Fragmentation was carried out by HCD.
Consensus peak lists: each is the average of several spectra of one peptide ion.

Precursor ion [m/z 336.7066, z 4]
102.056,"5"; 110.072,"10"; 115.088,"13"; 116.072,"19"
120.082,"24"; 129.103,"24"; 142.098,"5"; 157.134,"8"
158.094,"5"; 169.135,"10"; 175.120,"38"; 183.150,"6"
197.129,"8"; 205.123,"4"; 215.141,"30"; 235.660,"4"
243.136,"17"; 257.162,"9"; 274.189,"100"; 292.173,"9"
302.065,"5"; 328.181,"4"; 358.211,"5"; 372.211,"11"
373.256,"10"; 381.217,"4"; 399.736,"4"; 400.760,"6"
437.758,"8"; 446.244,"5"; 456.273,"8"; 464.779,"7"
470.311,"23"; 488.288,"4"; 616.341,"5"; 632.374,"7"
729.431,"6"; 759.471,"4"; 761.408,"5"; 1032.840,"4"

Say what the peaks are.
Imm-E 102.056
Imm-F 120.082
y_1-NH3 158.094
internal PV-CO 169.135
y_1 175.120
internal PV 197.129
a_2 215.141
y_4²⁺ 235.660
b_2 243.136
y_2-NH3 257.162
y_2 274.189
b_7³⁺ 292.173
y_3 373.256
b_7²⁺ 437.758
y_4 470.311
b_6 759.471

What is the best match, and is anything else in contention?
LELKKFDPVVR [confident]

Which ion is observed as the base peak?
The signal at m/z 274.189 is annotated y_2: the last 2 residues (VR), charge 1+.

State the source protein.
Large ribosomal subunit protein bL33 (rpmG, P0A7N9), residues 34 to 44.

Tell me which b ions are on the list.
b2, b6 and b7.

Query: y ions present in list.
y1, y2, y3 and y4.